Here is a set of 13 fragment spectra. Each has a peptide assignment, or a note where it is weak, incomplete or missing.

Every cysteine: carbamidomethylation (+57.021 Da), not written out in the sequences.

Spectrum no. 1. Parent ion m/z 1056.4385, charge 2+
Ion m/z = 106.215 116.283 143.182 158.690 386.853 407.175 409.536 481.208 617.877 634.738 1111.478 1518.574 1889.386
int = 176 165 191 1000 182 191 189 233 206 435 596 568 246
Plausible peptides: {"TTMFICCSPSSYNDAETK": "about even, 60%"}
Observed mass: 2110.862 Da
Assignments:
- y10, 1111.478
- y13, 1518.574
- b4, 481.208

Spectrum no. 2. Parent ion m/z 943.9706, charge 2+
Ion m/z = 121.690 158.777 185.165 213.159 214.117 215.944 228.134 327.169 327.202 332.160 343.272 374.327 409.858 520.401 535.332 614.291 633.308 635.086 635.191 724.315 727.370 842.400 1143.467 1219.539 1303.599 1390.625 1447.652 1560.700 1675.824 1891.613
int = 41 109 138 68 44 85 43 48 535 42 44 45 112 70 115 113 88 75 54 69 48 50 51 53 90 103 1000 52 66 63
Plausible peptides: {"VQVLFHIMGRDWDDR": "about even, 60%"}
Observed mass: 1885.927 Da
Assignments:
- y11, 1447.652
- b3, 327.202
- int. VL-CO, 185.165
- int. VL, 213.159
- b2, 228.134

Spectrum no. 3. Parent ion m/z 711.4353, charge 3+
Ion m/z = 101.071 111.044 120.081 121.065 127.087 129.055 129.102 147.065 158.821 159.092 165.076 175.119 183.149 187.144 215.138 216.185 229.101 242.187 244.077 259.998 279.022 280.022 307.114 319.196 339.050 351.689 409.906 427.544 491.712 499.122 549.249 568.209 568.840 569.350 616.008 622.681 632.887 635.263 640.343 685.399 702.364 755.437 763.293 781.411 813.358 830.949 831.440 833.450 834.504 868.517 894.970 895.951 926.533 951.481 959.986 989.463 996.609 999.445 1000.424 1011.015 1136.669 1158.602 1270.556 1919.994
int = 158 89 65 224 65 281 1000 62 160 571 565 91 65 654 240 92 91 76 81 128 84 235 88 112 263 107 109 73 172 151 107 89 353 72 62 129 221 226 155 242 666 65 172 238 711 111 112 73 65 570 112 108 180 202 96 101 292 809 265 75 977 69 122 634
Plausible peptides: {"RVPTTLSIKPLGAISPVLNR": "highly likely, 90%"}
Modifications: none
Error: -0.0 ppm
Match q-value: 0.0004
Observed mass: 2131.284 Da
Assignments:
- y11, 1136.669
- b8, 868.517
- y11^2, 568.840
- b9, 996.609
- y6, 685.399
- y12^2, 632.887
- y9, 926.533
- y1, 175.119
- b2-NH3^2, 120.081
- b7, 755.437

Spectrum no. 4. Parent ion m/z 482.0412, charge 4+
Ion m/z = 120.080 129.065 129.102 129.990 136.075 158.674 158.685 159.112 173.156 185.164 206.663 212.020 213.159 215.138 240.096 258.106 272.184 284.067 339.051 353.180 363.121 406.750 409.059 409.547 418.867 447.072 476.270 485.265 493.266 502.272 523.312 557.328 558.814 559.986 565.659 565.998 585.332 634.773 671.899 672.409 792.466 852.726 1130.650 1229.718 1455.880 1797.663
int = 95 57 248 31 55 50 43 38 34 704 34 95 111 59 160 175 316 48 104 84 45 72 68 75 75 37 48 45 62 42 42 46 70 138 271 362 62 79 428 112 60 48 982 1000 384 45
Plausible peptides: {"VIEQLLVGLKDKDTVVR": "highly likely, 90%"}
Modifications: none
Error: -0.0 ppm
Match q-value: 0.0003
Observed mass: 1924.136 Da
Assignments:
- y11, 1229.718
- y10, 1130.650
- a2, 185.164
- y12^2, 671.899
- y13, 1455.880
- int. EQ, 258.106
- int. EQ-H2O, 240.096
- b2, 213.159
- y14^2, 792.466

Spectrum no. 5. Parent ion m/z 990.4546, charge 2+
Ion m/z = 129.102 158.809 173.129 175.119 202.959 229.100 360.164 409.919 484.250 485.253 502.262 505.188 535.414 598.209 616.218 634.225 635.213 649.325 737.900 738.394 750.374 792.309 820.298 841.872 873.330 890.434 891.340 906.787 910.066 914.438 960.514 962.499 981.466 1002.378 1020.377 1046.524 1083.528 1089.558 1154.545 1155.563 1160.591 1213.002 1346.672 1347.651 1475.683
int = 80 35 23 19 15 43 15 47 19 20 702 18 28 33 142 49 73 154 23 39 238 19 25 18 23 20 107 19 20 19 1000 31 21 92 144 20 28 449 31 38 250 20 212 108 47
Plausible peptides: {"SSGDGTEWAEPITFPSGGGK": "highly likely, 90%"}
Modifications: none
Error: +1.9 ppm
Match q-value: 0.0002
Observed mass: 1978.895 Da
Assignments:
- y10, 960.514
- y6, 502.262
- y11, 1089.558
- y12, 1160.591
- y8, 750.374
- y13, 1346.672
- y7, 649.325
- b10, 1020.377
- b7-H2O, 616.218
- b9, 891.340
- b10-H2O, 1002.378
- y1-H2O, 129.102
- b7, 634.225
- b8, 820.298
- b9-H2O, 873.330
- prec-H2O^2, 981.466
- a8, 792.309
- y6-H2O, 484.250
- b6, 505.188

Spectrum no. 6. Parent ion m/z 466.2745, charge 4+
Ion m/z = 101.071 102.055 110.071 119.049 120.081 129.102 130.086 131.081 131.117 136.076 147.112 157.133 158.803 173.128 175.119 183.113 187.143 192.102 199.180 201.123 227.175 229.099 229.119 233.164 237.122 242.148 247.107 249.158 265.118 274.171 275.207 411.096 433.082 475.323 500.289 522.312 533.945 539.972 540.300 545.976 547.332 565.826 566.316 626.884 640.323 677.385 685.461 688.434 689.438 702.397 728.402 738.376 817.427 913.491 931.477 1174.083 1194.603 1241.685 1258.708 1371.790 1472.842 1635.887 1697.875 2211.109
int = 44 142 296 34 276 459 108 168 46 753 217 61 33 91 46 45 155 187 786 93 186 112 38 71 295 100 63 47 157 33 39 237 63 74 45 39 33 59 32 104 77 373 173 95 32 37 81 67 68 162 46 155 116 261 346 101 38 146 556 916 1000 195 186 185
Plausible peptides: {"LIYTLQSSRDPLSLKK": "almost certain, 99%"}
Modifications: none
Error: +0.9 ppm
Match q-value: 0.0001
Observed mass: 1861.069 Da
Assignments:
- y13, 1472.842
- y12, 1371.790
- a2, 199.180
- imm Y, 136.076
- y11, 1258.708
- y1-H2O, 129.102
- y10^2, 565.826
- int. YT-CO, 237.122
- y1, 147.112
- b2, 227.175
- int. YT, 265.118
- y11-NH3, 1241.685
- y1-NH3, 130.086
- y14^3, 545.976
- int. LQ, 242.148
- int. LS, 201.123
- int. LS-CO, 173.128
- y6, 685.461
- y4, 475.323
- int. YT-H2O, 247.107
- int. LS-H2O, 183.113
- imm Q, 101.071
- y9^2, 522.312
- y2, 275.207

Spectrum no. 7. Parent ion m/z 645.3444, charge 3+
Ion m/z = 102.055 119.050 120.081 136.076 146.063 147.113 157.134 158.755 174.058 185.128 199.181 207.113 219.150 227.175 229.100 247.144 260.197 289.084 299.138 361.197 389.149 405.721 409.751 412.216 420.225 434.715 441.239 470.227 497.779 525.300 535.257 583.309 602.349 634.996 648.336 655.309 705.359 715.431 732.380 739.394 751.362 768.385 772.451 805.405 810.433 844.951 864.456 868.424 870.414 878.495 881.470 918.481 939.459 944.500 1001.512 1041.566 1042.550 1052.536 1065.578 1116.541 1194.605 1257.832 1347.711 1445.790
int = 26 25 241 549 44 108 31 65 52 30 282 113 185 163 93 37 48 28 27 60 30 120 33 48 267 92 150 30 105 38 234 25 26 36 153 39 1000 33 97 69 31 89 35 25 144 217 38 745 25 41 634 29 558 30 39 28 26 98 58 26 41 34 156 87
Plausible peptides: {"ASSHVETRAHAEERLLK": "more likely than not, 80%"}
Observed mass: 1933.011 Da
Assignments:
- b8, 868.424
- b9, 939.459
- y14^2, 844.951
- y1, 147.113
- b8^2, 434.715
- y2, 260.197
- y9-NH3^2, 525.300
- b9^2, 470.227
- imm E, 102.055

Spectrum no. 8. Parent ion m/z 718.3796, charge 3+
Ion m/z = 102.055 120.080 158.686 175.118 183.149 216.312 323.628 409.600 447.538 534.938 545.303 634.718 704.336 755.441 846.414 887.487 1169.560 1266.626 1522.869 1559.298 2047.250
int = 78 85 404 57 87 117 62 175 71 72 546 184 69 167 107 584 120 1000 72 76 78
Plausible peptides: {"IDELRLFPPDDSPLPVSSR": "highly likely, 90%"}
Modifications: none
Error: +0.2 ppm
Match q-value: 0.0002
Observed mass: 2152.117 Da
Assignments:
- y12, 1266.626
- b7, 887.487
- y5, 545.303
- y7, 755.441
- y11, 1169.560
- imm F, 120.080
- imm E, 102.055
- y1, 175.118

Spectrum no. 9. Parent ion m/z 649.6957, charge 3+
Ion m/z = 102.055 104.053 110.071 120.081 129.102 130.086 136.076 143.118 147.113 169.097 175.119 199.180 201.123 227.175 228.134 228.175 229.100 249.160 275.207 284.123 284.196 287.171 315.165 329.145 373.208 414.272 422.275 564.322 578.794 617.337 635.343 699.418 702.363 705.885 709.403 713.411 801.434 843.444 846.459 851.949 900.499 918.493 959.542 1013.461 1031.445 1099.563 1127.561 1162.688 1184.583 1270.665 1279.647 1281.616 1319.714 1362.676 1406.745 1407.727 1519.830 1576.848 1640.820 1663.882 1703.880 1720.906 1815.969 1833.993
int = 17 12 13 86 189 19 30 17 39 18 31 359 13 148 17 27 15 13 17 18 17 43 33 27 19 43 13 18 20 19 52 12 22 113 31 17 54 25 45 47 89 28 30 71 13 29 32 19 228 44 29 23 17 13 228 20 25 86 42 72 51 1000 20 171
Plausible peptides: {"ILGSGISSSSVLHGMVFKK": "almost certain, 99%"}
Modifications: none
Error: -0.3 ppm
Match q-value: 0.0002
Observed mass: 1946.065 Da
Assignments:
- y17, 1720.906
- a2, 199.180
- y13, 1406.745
- y1-H2O, 129.102
- y18, 1833.993
- b2, 227.175
- y15, 1576.848
- imm F, 120.081
- y16, 1663.882
- y17-NH3, 1703.880
- y17-H2O^2, 851.949
- y7, 846.459
- y1, 147.113
- int. LGSG, 315.165
- y6, 709.403
- y8, 959.542
- y14, 1519.830
- y18-H2O, 1815.969
- y1-NH3, 130.086
- y10-H2O^2, 564.322
- y12, 1319.714
- y2, 275.207
- b3, 284.196
- imm H, 110.071
- y3, 422.275
- int. IS, 201.123
- imm M, 104.053

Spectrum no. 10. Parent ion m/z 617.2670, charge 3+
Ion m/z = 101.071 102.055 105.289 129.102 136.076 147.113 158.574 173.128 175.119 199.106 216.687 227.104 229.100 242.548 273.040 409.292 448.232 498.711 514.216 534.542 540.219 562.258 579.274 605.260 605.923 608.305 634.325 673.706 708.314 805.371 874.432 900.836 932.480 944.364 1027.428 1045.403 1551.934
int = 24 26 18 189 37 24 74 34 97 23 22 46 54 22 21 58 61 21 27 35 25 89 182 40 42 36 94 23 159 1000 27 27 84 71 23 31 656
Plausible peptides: {"QYHEQEETPEMMAAR": "highly likely, 90%"}
Modifications: none
Error: +1.1 ppm
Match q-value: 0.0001
Observed mass: 1848.779 Da
Assignments:
- y7, 805.371
- y5, 579.274
- y6, 708.314
- y1, 175.119
- y5-NH3, 562.258
- b7, 944.364
- y4, 448.232
- int. PE, 227.104
- imm Y, 136.076
- b8, 1045.403
- b8-H2O^2, 514.216
- imm E, 102.055
- b4-H2O, 540.219
- a1, 101.071
- int. TP, 199.106
- b8-H2O, 1027.428

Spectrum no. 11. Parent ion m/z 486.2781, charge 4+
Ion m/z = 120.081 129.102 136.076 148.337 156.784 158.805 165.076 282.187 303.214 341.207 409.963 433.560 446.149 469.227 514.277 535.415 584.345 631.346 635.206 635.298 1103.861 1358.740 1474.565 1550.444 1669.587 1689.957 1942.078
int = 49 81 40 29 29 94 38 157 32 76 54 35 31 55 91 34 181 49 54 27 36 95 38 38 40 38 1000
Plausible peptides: {"RGIEKPPFELPDFIKR": "highly likely, 90%"}
Modifications: none
Error: -0.2 ppm
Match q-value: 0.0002
Observed mass: 1941.083 Da
Assignments:
- prec, 1942.078
- b5, 584.345
- y4^2, 282.187
- y11, 1358.740
- b6^2, 341.207
- y10^2, 631.346
- imm F, 120.081
- y2, 303.214

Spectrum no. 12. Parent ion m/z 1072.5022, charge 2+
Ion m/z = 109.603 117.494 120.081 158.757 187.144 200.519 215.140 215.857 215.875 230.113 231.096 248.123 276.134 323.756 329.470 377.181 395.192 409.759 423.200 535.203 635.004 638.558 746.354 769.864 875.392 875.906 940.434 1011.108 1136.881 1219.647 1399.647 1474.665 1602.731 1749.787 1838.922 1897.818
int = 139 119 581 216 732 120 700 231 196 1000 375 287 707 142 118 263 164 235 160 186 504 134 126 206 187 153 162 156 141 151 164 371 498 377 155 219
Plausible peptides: {"TLTTSGTLSTHMDQQFFQT": "highly likely, 90%"}
Modifications: none
Error: +0.3 ppm
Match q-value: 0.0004
Observed mass: 2142.990 Da
Assignments:
- y2-H2O, 230.113
- a2, 187.144
- int. QF, 276.134
- b2, 215.140
- imm F, 120.081
- b15, 1602.731
- b16, 1749.787
- y2-NH3, 231.096
- b14, 1474.665
- y2, 248.123
- y3-H2O, 377.181
- b16^2, 875.392
- y3, 395.192
- b17-NH3^2, 940.434
- int. QFF, 423.200

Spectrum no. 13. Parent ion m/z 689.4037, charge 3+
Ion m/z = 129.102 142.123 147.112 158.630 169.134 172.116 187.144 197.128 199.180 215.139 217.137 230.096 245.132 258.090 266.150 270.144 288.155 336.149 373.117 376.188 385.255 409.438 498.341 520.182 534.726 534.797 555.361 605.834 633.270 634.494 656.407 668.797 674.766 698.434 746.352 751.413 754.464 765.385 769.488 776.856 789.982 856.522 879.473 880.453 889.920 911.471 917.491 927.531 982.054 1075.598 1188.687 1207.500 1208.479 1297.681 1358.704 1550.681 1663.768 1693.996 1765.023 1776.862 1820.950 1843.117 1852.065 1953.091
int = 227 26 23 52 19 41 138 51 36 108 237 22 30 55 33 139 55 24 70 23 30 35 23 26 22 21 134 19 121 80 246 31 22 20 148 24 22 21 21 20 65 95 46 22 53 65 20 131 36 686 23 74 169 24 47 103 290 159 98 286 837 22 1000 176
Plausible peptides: {"LTSADALRPSVVSITGPLIR": "almost certain, 99%"}
Modifications: none
Error: -0.1 ppm
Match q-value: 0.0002
Observed mass: 2065.189 Da
Assignments:
- y18, 1852.065
- y6, 656.407
- y19, 1953.091
- y16, 1693.996
- a2, 187.144
- y5, 555.361
- b2, 215.139
- y17, 1765.023
- y8, 856.522
- y15^2, 789.982
- b2-H2O, 197.128
- y7^2, 385.255
- y4, 498.341
- y14^2, 754.464
- y7, 769.488
- b12^2, 605.834

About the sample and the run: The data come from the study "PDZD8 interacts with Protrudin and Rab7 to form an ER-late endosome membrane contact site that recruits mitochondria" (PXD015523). Source organism: Homo sapiens. The study identifies interaction partners of the ER protein PDZD8 and of Protrudin (ZFYVE27) to characterise an ER–late endosome membrane contact site. Endogenous proteins were immunoprecipitated from crosslinked HCT116 cells with anti-PDZD8 or anti-Protrudin antibodies, or without antibody as control, in three biological replicates each, and analysed by label-free mass spectrometry. DSP-crosslinked HCT116 lysates; antibody pull-down on protein G magnetic beads, on-column trypsin digestion, C18 StageTips; 50 cm PepMap column, 140 min gradient, Q Exactive Plus, data-dependent top-10 HCD; MaxQuant/Andromeda peak lists. Protease: trypsin. Data acquired on Q Exactive Plus. The software merged each recognised isotope cluster into one peak at charge 1.